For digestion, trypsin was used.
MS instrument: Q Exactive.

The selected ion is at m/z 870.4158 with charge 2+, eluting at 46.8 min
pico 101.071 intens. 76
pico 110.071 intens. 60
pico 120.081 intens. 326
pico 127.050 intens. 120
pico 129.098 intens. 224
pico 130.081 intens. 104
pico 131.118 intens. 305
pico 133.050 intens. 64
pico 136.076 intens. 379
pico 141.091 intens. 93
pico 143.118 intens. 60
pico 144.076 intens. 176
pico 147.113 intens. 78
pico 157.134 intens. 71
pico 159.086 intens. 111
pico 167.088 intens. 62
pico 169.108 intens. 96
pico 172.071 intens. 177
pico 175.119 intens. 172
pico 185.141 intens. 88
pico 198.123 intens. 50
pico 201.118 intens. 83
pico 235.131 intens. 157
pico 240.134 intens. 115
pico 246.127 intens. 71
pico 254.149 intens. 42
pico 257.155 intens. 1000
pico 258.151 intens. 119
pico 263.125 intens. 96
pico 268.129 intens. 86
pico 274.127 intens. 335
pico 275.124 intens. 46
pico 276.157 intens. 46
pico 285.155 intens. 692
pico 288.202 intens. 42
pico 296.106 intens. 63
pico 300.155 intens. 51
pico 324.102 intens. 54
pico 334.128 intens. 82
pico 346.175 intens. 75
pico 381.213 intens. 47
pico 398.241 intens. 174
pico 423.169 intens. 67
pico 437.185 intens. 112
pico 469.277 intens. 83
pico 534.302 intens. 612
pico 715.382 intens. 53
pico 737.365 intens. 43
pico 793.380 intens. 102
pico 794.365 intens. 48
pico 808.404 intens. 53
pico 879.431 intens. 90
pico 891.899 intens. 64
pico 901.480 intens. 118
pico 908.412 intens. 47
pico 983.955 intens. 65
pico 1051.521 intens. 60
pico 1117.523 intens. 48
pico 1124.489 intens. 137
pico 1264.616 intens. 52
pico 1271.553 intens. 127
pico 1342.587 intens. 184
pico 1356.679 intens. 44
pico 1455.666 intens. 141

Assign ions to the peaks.
y1 175.12 | y4 534.30 | y7 793.38 | y8 908.41 | y10 1124.49 | y11 1271.55 | y12 1342.59 | y13 1455.67 | b1 172.07 | b2 285.16 | b3 398.24 | b4 469.28 | b2-17 268.13 | b3-17 381.21 | a1 144.08 | imm. F 120.08 | imm. Y 136.08

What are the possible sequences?
[Carbamidomethyl]-NLIAFSEDGSDPYVR
Probability correct: 85%
Alternatives: nothing close

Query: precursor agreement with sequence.
The mass error is +0.5 ppm, as the calculated m/z is 870.4154.

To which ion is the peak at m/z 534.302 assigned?
For m/z 534.302, the assignment is y4: the last 4 residues (PYVR), charge 1+.

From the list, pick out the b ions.
b1, b2, b3 and b4.

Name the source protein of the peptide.
Extended synaptotagmin-2 (ESYT2, A0FGR8), residues 812 to 826.